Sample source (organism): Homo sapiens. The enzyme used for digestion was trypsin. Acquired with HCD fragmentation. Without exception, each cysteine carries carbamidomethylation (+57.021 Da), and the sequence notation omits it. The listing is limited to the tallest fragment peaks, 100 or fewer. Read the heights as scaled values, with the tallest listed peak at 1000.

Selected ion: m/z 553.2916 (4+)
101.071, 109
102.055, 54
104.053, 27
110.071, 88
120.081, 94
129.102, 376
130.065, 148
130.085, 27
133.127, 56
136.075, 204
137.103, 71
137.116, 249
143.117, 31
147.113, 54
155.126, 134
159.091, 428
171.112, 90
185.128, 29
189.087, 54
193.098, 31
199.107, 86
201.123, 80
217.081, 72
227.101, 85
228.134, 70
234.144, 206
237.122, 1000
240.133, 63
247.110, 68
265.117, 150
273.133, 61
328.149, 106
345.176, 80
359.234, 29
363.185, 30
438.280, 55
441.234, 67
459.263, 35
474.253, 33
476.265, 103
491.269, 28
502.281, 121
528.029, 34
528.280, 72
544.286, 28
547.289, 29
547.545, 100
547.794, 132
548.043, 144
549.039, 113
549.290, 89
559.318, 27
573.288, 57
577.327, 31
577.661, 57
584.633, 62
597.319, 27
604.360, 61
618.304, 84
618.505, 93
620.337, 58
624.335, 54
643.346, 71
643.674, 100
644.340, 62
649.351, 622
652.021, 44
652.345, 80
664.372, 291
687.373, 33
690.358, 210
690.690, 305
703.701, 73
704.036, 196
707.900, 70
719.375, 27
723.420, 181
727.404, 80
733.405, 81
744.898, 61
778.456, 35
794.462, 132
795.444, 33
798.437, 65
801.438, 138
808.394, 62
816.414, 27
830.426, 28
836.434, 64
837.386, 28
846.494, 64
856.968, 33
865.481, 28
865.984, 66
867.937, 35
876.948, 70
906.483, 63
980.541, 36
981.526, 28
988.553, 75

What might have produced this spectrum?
{"TYSEKLDKEQAALEKIESK": "99%"}

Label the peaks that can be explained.
101.071: Q immonium | 102.055: E immonium | 129.102: y1-H2O | 130.085: y1-NH3 | 136.075: Y immonium | 147.113: y1 | 234.144: y2 | 237.122: a2 | 247.110: b2-H2O | 265.117: b2 | 345.176: y3-H2O | 363.185: y3 | 459.263: y8(2+) | 474.253: b8-H2O(2+) | 476.265: y4 | 528.029: y18(4+) | 528.280: y18(4+) isotope | 549.039: parent-NH3(4+) | 549.290: parent-NH3(4+) isotope | 577.327: y15(3+) | 577.661: y15(3+) isotope | 604.360: y5 | 620.337: y16(3+) | 649.351: y17(3+) | 687.373: y12(2+) | 703.701: y18(3+) | 733.405: y6 | 744.898: y13(2+) | 801.438: y14(2+) | 837.386: b7 | 846.494: y7 | 856.968: y15-NH3(2+) | 865.481: y15(2+) | 867.937: b15(2+) | 988.553: y9